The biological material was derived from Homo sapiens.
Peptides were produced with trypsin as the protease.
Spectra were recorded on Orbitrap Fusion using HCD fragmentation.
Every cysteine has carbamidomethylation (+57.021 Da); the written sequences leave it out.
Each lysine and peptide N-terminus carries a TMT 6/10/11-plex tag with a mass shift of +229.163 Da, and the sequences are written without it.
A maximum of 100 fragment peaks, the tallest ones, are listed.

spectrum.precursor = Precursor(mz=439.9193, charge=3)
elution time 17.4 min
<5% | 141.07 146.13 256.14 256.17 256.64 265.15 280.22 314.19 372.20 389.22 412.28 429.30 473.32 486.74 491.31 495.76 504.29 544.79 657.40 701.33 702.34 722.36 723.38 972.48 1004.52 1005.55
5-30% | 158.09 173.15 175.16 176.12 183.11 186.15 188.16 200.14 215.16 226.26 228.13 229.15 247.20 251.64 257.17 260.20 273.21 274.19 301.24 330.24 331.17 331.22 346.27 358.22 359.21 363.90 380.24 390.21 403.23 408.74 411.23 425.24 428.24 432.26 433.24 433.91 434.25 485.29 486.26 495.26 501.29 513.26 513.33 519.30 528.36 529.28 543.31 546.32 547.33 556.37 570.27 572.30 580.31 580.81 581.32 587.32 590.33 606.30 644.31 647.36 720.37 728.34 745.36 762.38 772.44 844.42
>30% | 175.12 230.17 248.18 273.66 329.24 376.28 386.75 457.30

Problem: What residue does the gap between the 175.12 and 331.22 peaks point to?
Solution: The peaks are 156.10 apart, matching arginine (R) with residue mass 156.10.

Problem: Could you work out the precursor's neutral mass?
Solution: Mass (neutral) 1316.736 Da, computed as (m/z − 1.00728) × 3.

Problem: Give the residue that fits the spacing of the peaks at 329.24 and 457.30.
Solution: Observed difference: 128.06. Matching residue: glutamine (Q). Residue mass: 128.06.

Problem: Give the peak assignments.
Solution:
175.12	y1 +R
331.22	y2 +R
273.66	y4(2+) +TN
331.17	y5(2+) +D
762.38	y6 +T
495.26	y8(2+) +QV
329.24	b1 +V
457.30	b2 +Q
556.37	b3 +V
772.44	b5 +TD
158.09	y1-NH3
314.19	y2-NH3
428.24	y3-NH3
529.28	y4-NH3
265.15	y4-NH3(2+)
644.31	y5-NH3
745.36	y6-NH3
844.42	y7-NH3
972.48	y8-NH3
486.74	y8-NH3(2+)
301.24	a1
429.30	a2
433.91	parent-H2O(3+)
434.25	parent-NH3(3+)
200.14	internal QV-CO
228.13	internal QV
372.20	internal TNR
230.17	whole tag
176.12	y1+i

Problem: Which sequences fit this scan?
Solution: VQVTDTNRR
Probability correct: 99%
Other contenders: nothing close

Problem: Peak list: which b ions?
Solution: b1, b2, b3 and b5.